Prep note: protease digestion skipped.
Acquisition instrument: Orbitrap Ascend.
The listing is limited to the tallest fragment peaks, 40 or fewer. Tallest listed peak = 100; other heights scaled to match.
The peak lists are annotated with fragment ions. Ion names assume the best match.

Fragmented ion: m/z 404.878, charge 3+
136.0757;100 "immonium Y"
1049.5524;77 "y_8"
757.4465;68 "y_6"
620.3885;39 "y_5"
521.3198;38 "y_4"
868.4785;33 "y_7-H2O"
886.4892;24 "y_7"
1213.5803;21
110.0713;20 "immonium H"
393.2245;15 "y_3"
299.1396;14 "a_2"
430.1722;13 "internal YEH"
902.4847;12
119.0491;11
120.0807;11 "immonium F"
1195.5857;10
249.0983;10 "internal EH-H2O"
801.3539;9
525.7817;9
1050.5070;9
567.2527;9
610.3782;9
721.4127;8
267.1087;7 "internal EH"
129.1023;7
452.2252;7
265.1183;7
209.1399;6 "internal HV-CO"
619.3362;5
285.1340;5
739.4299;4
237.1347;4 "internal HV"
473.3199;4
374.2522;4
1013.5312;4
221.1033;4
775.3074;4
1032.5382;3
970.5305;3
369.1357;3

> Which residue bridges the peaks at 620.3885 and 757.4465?
The gap equals 137.0580 and corresponds to histidine (H), which has a residue mass of 137.0589.

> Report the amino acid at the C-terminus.
F = phenylalanine.

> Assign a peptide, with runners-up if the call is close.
{"YYEHVKARF": 0.99}